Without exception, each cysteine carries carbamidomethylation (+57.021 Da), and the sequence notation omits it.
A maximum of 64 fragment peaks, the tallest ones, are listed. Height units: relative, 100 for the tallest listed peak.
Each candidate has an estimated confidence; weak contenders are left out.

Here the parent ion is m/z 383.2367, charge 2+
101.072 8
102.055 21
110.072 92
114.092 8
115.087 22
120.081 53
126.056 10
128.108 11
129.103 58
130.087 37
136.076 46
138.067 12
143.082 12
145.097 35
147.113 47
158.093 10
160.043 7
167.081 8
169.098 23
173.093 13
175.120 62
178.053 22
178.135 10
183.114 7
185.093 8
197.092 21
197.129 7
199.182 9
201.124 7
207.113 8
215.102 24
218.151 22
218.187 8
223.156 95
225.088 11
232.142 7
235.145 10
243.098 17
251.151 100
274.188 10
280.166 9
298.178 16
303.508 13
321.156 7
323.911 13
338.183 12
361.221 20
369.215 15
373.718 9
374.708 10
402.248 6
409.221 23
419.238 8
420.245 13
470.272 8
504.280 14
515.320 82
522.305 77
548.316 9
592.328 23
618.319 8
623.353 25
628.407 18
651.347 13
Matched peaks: 110.072 immonium H, 129.103 y1-H2O, 130.087 y1-NH3, 147.113 y1, 201.124 y2-NH3, 218.151 y2, 223.156 a2, 251.151 b2, 280.166 int. LPS-H2O, 298.178 int. LPS, 369.215 int. PSLA, 515.320 y5, 548.316 b5, 628.407 y6
First choice: HLPSLAK (0.85)
Modified residues: none | Formula: C35H60N10O9 | Calculated mass: 764.4545 Da | Backbone bonds with an ion: 4 of 6 | Order not fixed by the main ion series: P3-L5

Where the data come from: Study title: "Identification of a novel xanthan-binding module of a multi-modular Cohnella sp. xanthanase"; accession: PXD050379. The sample was taken from Cohnella sp. The sample: strain: 56 VKM B-36720; genome: JAZDQE000000000; material: culture supernatant (secretome); extract: in-gel tryptic digest. The proteins had been digested by trypsin. For these measurements the instrument was Q Exactive HF and fragmentation was done by HCD.